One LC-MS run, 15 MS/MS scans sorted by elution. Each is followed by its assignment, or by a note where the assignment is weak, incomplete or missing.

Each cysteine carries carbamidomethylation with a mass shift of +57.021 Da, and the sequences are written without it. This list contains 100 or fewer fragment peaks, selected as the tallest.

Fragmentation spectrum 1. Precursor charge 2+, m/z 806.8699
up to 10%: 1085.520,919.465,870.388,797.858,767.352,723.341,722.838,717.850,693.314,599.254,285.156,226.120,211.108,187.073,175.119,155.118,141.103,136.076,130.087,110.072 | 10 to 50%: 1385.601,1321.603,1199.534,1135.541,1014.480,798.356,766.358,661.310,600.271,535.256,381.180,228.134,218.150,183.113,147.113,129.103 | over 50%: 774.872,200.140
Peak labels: a2 = 200.140 | precursor-CH4SO^2+ = 774.872 | b2 = 228.134 | y12-CH4SO = 1321.603 | y1-H2O = 129.103 | y12-CH4SO^2+ = 661.310 | y12 = 1385.601 | y1 = 147.113 | y2 = 218.150 | y5-CH4SO = 535.256 | y3 = 381.180 | b9 = 1014.480 | y10 = 1199.534 | y10^2+ = 600.271 | precursor-NH3^2+ = 798.356 | y10-CH4SO = 1135.541 | y1-NH3 = 130.087 | b3 = 285.156 | b2-NH3 = 211.108 | y12^2+ = 693.314 | y5 = 599.254 | y8-CH4SO = 919.465 | b10 = 1085.520 | y7 = 870.388 | precursor-H2O^2+ = 797.858 | internal GE = 187.073
Best hit: NLGESEIRDAM[Oxidation]M[Dioxidation]AK [90%]
Chemical formula: C63H109N19O26S2
Precursor error: +1.2 ppm

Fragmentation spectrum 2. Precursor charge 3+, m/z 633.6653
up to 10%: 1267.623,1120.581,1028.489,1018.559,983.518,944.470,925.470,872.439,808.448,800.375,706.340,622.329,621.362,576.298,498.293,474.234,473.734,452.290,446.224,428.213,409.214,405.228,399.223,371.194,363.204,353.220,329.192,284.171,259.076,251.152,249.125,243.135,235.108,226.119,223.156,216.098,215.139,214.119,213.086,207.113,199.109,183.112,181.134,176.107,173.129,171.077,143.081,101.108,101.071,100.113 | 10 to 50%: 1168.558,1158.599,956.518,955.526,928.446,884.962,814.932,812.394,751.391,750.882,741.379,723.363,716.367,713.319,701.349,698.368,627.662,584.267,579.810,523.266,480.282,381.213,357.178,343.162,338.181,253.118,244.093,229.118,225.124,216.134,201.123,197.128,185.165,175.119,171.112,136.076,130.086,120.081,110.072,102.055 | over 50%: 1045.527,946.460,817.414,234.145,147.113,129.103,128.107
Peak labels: y1-H2O = 129.103 | y2 = 234.145 | y9 = 1045.527 | y8 = 946.460 | a1 = 128.107 | y7 = 817.414 | y1 = 147.113 | b3-H2O = 381.213 | b2-H2O = 253.118 | y13^2+ 13C = 751.391 | b6-H2O = 723.363 | y14^2+ = 814.932 | internal NE = 244.093 | y12^2+ = 701.349 | internal VE-CO = 201.123 | b6 = 741.379 | y1-NH3 = 130.086 | b4-H2O = 480.282 | internal NEI = 357.178 | internal VNE = 343.162 | y2-H2O = 216.134 | y13^2+ = 750.882 | y6 = 716.367 | y8-H2O = 928.446 | immonium E = 102.055 | internal VE = 229.118 | y9^2+ = 523.266 | precursor-H2O^3+ = 627.662 | y10 = 1158.599 | y10^2+ = 579.810 | b4 = 498.293 | b6^2+ = 371.194 | y4 = 446.224 | y9-NH3 = 1028.489 | a2 = 243.135 | internal VN = 214.119 | internal TN = 216.098 | y7^2+ = 409.214 | y8^2+ 13C = 474.234 | y15^2+ = 872.439 | y8^2+ = 473.734 | b3 = 399.223 | y4-H2O = 428.213 | internal PD = 213.086 | immonium K = 101.108
Best hit: [Acetyl]-IDKVNEIVETNRPDSK [85%]
Chemical formula: C80H135N23O30
Precursor error: -0.2 ppm

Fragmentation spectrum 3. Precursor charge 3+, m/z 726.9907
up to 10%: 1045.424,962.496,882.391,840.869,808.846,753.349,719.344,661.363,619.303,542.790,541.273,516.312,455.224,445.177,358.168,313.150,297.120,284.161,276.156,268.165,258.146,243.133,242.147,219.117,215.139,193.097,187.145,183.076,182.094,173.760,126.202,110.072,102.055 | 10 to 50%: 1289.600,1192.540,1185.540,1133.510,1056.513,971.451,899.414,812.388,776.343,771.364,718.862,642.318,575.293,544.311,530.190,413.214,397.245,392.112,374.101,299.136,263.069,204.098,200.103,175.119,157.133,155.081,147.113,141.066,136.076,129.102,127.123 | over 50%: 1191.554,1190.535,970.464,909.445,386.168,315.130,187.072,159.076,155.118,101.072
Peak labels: immonium Q = 101.072 | a2 = 159.076 | b3 = 315.130 | b2 = 187.072 | y10 = 1190.535 | b4 = 386.168 | y8 = 970.464 | internal EDM[Oxidation]-H2O = 374.101 | immonium Y = 136.076 | internal AQ = 200.103 | y6 = 771.364 | y5 = 642.318 | y3 = 413.214 | internal DM[Oxidation] = 263.069 | y9 = 1133.510 | internal EDM[Oxidation] = 392.112 | y7 = 899.414 | y1-H2O = 129.102 | y11 = 1289.600 | y1 = 147.113 | y13^2+ = 776.343 | b3-H2O = 297.120 | y7-NH3 = 882.391 | internal IE = 243.133 | y2 = 276.156 | y6-H2O = 753.349 | immonium H = 110.072 | y4 = 541.273 | y14^2+ = 840.869 | internal IE-CO = 215.139 | y5-NH3^2+ = 313.150 | y2-H2O = 258.146 | immonium E = 102.055
Best hit: N[Deamidated]AQAIEDM[Oxidation]VGYAQETQHEK [98%]
Chemical formula: C90H139N25O36S
Precursor error: -1.5 ppm

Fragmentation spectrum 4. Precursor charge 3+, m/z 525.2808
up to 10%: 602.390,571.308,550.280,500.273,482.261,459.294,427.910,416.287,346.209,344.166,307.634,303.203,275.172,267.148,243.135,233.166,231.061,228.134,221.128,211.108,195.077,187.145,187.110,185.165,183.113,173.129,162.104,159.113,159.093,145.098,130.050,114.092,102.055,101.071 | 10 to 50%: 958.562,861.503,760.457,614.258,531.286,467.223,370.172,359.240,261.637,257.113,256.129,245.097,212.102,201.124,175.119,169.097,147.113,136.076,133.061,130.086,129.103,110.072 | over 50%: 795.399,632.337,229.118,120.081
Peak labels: b3 = 370.172 | y8 = 760.457 | y1-H2O = 129.103 | y9 = 861.503 | b2 = 256.129 | y1 = 147.113 | b4 = 467.223 | y1-NH3 = 130.086 | b5 = 614.258 | immonium Q = 101.071 | y3 = 303.203 | y4 = 416.287 | a2 = 228.134 | y6 = 602.390 | internal PM[Oxidation]V = 344.166
Best hit: [Delta:H(2)C(2)]-TQNPM[Oxidation]VTGTSVLGVK [90%]
Precursor error: +1.5 ppm

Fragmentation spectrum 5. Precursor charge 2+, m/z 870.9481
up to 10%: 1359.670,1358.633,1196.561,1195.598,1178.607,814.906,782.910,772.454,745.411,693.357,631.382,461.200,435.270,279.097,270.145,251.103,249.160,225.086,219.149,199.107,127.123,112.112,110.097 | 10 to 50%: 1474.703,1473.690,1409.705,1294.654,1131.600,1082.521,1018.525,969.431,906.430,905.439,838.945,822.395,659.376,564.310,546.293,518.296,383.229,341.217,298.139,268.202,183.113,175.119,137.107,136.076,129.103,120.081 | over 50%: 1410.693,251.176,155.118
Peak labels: b2-NH3 = 251.176 | y8-CH4SO = 1018.525 | b3 = 383.229 | b2 = 268.202 | b5 = 659.376 | y1 = 175.119 | y8 = 1082.521 | y7-CH4SO = 905.439 | immonium F = 120.081 | y11 13C = 1474.703 | b4 = 546.293 | immonium Y = 136.076 | y11 = 1473.690 | y9-CH4SO = 1131.600 | y6 = 822.395 | y7 = 969.431 | precursor-CH4SO^2+ = 838.945 | y4 = 564.310 | a4 = 518.296 | y9 = 1195.598 | y5 = 693.357 | b6 = 772.454 | y3 = 435.270 | a5 = 631.382 | a1 = 112.112
Best hit: [Delta:H(2)C(2)]-IKDYLLM[Oxidation]EEEFIR [85%]
Precursor error: +0.7 ppm

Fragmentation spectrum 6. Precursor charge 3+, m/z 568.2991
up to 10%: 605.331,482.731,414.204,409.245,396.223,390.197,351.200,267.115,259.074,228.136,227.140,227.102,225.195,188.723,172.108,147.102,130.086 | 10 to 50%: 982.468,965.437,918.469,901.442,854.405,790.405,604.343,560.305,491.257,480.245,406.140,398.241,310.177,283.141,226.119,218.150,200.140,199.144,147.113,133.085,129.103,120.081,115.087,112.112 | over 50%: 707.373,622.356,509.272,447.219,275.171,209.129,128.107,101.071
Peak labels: b5 = 509.272 | y5 = 447.219 | b2-H2O = 209.129 | immonium Q = 101.071 | b6 = 622.356 | y3 = 275.171 | y7 = 707.373 | a1 = 128.107 | internal GPQ = 283.141 | internal PQ = 226.119 | immonium F = 120.081 | y6 = 560.305 | a2 = 199.144 | b6-H2O = 604.343 | y1 = 147.113 | y8-CH4SO = 790.405 | y9 = 982.468 | y2 = 218.150 | y8 = 854.405 | y1-H2O = 129.103 | y9-NH3 = 965.437 | y9-CH4SO = 918.469 | y2-H2O = 200.140 | b5-H2O = 491.257 | y4 = 390.197 | internal GPQL = 396.223 | b2 = 227.140 | y9-H2O^2+ = 482.731 | internal VQ = 228.136 | b6-NH3 = 605.331 | y1-NH3 = 130.086
Best hit: [Acetyl]-LAGPQLVQM[Oxidation]FIGDGAK [80%]

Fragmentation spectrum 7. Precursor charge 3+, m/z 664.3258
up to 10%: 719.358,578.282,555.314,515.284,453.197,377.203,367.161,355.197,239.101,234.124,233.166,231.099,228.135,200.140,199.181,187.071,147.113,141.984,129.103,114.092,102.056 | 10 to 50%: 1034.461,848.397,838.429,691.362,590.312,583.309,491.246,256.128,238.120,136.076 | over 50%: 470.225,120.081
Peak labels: immonium F = 120.081 | b4 = 470.225 | b2 = 256.128 | y4 = 491.246 | b5 = 583.309 | y9 = 1034.461 | b2-H2O = 238.120 | y7 = 848.397 | y5 = 590.312 | y1 = 147.113 | a1 = 114.092 | b3 = 355.197 | y3 = 377.203 | y1-H2O = 129.103 | a5 = 555.314 | a2 = 228.135 | y6 = 719.358 | immonium E = 102.056 | internal TE = 231.099 | b4-NH3 = 453.197 | internal GE = 187.071 | b2-NH3 = 239.101
Best hit: [Acetyl]-VNVDIINFGEEEVNTEK [85%]
Chemical formula: C86H135N21O33
Precursor error: +1.2 ppm

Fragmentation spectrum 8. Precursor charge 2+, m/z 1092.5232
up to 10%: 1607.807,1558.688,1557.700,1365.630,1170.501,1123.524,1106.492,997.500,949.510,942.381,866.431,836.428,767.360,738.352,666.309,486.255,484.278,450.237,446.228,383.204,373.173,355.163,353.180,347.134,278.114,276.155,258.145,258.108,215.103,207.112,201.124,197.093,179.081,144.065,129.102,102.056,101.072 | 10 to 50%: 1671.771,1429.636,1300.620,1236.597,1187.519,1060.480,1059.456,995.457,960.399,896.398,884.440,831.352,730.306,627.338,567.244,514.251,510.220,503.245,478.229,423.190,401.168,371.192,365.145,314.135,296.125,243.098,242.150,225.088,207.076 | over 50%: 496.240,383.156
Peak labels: b4-H2O = 383.156 | b5-H2O = 496.240 | b3 = 314.135 | b4 = 401.168 | y5 = 567.244 | b2-H2O = 225.088 | y8 = 960.399 | b2 = 243.098 | b8 = 884.440 | y9 = 1059.456 | b5 = 514.251 | y7 = 831.352 | internal LQE = 371.192 | y8-CH4SO = 896.398 | y6 = 730.306 | y11 = 1300.620 | internal LQ = 242.150 | b6 = 627.338 | y12 = 1429.636 | y10 = 1187.519 | b3-H2O = 296.125 | y4 = 510.220 | y3 = 423.190 | y5-CH4SO = 503.245 | y6-CH4SO = 666.309 | y10-CH4SO = 1123.524 | y7-CH4SO = 767.360 | y10-NH3 = 1170.501 | b8-H2O = 866.431 | b9 = 997.500 | y2 = 276.155 | a2 = 215.103 | internal SI = 201.124 | internal ILQE = 484.278 | immonium E = 102.056 | y2-H2O = 258.145 | y8-H2O = 942.381 | y13 = 1557.700 | internal QE = 258.108 | b7-NH3 = 738.352 | a5 = 486.255 | a4 = 373.173 | internal LQE-H2O = 353.180 | immonium Q = 101.072 | y1-H2O = 129.102 | a1 = 144.065
Best hit: [Acetyl]-EAASILQELQVETYGSM[Oxidation]EK [90%]
Chemical formula: C93H150N22O36S
Precursor error: +0.7 ppm

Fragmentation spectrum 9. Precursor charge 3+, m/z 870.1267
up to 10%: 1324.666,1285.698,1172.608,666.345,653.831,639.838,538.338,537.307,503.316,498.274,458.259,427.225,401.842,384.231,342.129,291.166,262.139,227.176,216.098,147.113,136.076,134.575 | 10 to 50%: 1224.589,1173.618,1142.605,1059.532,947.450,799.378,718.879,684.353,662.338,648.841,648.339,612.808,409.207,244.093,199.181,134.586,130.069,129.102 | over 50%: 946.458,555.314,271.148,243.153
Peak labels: y5 = 555.314 | y8 = 946.458 | b11^2+ = 612.808 | b12^2+ = 662.338 | y9 = 1059.532 | b13^2+ = 718.879 | internal IL-CO = 199.181 | y7 = 799.378 | b11 = 1224.589 | internal DQ = 244.093 | y6 = 684.353 | y1-H2O = 129.102 | internal PPVD = 409.207 | y6-H2O = 666.345 | b12-NH3^2+ = 653.831 | y10 = 1172.608 | y4 = 458.259 | internal IL = 227.176 | b7^2+ = 427.225 | y11 = 1285.698 | internal DQ-CO = 216.098 | y5-H2O = 537.307 | y2 = 262.139 | internal DEP = 342.129 | y1 = 147.113
Best hit: [Acetyl]-KFHGILDQGEGVLIIFDEPPVDK [65%]

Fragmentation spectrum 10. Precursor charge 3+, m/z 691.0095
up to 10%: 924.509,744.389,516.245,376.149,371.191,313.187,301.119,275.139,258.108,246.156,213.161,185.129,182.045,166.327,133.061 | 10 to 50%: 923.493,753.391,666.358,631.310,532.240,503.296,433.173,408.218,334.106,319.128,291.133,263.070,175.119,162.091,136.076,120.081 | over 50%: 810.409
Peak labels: y8 = 810.409 | b4 = 433.173 | b5 = 532.240 | b6 = 631.310 | y7 = 753.391 | y5 = 503.296 | y6 = 666.358 | immonium F = 120.081 | y9 = 923.493 | internal ADM[Oxidation] = 334.106 | y1 = 175.119 | a1 = 162.091 | internal DM[Oxidation] = 263.070 | a2 = 291.133 | b2 = 319.128 | immonium Y = 136.076 | internal AAD = 258.108 | b7 = 744.389 | b2-H2O = 301.119 | y2 = 246.156 | b3 = 376.149 | internal IA = 185.129 | internal VI = 213.161 | internal GGVV = 313.187 | internal IAAD = 371.191
Best hit: [Acetyl]-FEGGVVIAADM[Oxidation]LGSYGSLAR [90%]
Chemical formula: C91H143N23O30S
Precursor error: -1.2 ppm

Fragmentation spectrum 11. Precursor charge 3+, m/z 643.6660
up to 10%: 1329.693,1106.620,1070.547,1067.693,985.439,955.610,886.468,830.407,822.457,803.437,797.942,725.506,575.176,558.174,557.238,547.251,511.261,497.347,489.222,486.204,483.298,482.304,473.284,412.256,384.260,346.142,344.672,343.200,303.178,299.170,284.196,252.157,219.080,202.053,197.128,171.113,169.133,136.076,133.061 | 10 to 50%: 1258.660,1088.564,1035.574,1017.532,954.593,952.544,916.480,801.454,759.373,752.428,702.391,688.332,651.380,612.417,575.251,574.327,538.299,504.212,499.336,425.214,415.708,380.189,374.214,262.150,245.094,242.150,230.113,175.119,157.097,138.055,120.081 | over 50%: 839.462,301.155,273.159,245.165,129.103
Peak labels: y7 = 839.462 | b6 = 575.251 | y6 = 752.428 | y1 = 175.119 | b7 = 688.332 | y8 = 952.544 | b8 = 759.373 | y4 = 538.299 | y3 = 425.214 | b5 = 504.212 | y2 = 262.150 | b2 = 245.094 | internal GAI = 242.150 | y5 = 651.380 | internal TGA = 230.113 | b5-H2O = 486.204 | b9 = 830.407 | immonium Y = 136.076 | internal TGAI = 343.200 | b3 = 346.142 | y10-CH4SO = 1106.620 | b6-H2O = 557.238 | a6 = 547.251
Best hit: [Acetyl]-AMTTGAIAAM[Oxidation]LSTILYSR [85%]
Chemical formula: C83H141N21O27S2
Precursor error: +0.8 ppm

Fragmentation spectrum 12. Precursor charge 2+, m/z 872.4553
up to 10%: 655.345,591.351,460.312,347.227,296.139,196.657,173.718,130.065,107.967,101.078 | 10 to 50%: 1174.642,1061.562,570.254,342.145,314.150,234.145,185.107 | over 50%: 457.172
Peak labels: b3 = 457.172 | a2 = 314.150 | y2 = 234.145 | b2 = 342.145 | y9 = 1061.562 | b4 = 570.254 | y10 = 1174.642 | y4 = 460.312 | y5 = 591.351 | y3 = 347.227
Best hit: [Delta:H(2)C(2)]-EWDLLNENIMLLSK [90%]
Precursor error: +2.7 ppm

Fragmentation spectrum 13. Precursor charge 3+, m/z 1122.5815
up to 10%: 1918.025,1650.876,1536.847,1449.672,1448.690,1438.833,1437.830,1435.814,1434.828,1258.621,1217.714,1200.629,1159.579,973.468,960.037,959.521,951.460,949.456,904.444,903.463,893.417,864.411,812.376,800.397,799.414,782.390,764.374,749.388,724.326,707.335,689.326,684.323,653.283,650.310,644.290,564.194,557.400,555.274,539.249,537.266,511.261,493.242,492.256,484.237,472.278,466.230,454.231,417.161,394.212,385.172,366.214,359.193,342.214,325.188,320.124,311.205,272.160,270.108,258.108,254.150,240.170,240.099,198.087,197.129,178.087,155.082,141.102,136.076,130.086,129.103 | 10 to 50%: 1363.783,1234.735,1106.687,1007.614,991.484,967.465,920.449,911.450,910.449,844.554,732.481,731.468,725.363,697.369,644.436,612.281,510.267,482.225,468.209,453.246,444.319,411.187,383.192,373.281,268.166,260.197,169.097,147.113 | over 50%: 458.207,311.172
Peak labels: b5 = 458.207 | b4 = 311.172 | y9 = 1007.614 | internal PGLGQ = 453.246 | b7 = 612.281 | y7 = 731.468 | b11 = 967.465 | internal PAVD = 383.192 | b8 = 725.363 | internal AP = 169.097 | y8 = 844.554 | y10 = 1106.687 | y4 = 444.319 | y2 = 260.197 | internal PGL = 268.166 | y1 = 147.113 | internal PPTD = 411.187 | y6 = 644.436 | internal PPTDA = 482.225 | y12 = 1363.783 | y3 = 373.281 | a8 = 697.369 | b10 13C = 911.450 | y11 = 1234.735 | b10 = 910.449 | internal PGLGQG = 510.267 | y13 = 1434.828 | internal AP-CO = 141.102 | b11-CH4SO = 903.463 | internal PAVDT = 484.237 | b9 = 782.390 | y1-NH3 = 130.086 | y15 = 1650.876 | immonium Y = 136.076 | y1-H2O = 129.103 | b3 = 254.150 | internal EQ = 258.108 | y5 = 557.400 | internal PTDA = 385.172 | internal PG = 155.082 | b11-H2O = 949.456 | b9-H2O = 764.374 | y11-NH3 = 1217.714 | internal SSLA = 359.193 | internal EQ-H2O = 240.099 | b5-CH4SO = 394.212 | b10-NH3 = 893.417 | internal DTAE = 417.161 | internal PAVDTA = 555.274 | b16 = 1448.690 | b2 = 197.129 | internal PGLG = 325.188 | y18^2+ = 959.521 | internal SLA = 272.160
Best hit: [Delta:H(2)C(2)]-LGGGM[Oxidation]PGLGQGPPTDAPAVDTAEQVYISSLALLK [90%]
Precursor error: +0.1 ppm

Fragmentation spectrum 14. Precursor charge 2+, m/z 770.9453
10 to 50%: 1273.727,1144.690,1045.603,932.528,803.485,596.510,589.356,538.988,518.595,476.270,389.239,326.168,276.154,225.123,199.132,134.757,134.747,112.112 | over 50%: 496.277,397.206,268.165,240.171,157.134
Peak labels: b2 = 268.165 | b3 = 397.206 | a2 = 240.171 | b4 = 496.277 | y9 = 1045.603 | y11 = 1273.727 | y4 = 476.270 | y8 = 932.528 | y7 = 803.485 | y10 = 1144.690 | y5 = 589.356 | a1 = 112.112 | y3 = 389.239 | y2 = 276.154
Best hit: [Delta:H(2)C(2)]-LQEVIETLLSLEK [85%]
Precursor error: +0.0 ppm

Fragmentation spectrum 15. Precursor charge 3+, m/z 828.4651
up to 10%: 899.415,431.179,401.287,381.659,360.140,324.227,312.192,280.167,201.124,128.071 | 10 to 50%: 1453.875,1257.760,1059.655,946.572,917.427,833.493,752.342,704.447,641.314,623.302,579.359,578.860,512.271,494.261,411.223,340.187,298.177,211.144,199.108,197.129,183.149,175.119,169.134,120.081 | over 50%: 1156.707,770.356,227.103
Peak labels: y10 = 1156.707 | b2 = 227.103 | b7 = 770.356 | b3 = 340.187 | internal PVT = 298.177 | b4 = 411.223 | y8 = 946.572 | y6 = 704.447 | y7 = 833.493 | y13 = 1453.875 | internal PV = 197.129 | immonium F = 120.081 | a2 = 199.108 | internal LP-CO = 183.149 | b5-H2O = 494.261 | internal PV-CO = 169.134 | b6-H2O = 623.302 | internal LP = 211.144 | b8 = 917.427 | b6 = 641.314 | y11 = 1257.760 | b5 = 512.271 | b7-H2O = 752.342 | y9 = 1059.655 | y1 = 175.119 | y10^2+ 13C = 579.359 | y10^2+ = 578.860 | internal PVT-H2O = 280.167 | internal ATEE = 431.179 | internal PIL = 324.227 | internal TEE = 360.140 | internal VT = 201.124 | b8-H2O = 899.415 | y3 = 401.287 | a3 = 312.192
Best hit: [Delta:H(2)C(2)]-AELATEEFLPVTPILEGFVILR [90%]
Precursor error: +0.5 ppm

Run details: Sample source (organism): Homo sapiens. The sample: strain: HCT116; material: cells; genotype: PSMD6-EGFP-3xFLAG knock-in (homozygous); treatment: formaldehyde cross-linking 0.2%; extract: anti-FLAG pull-down, FLAG peptide elution. Proteolysis: trypsin. Instrument used: Q Exactive. Fragmentation used: HCD.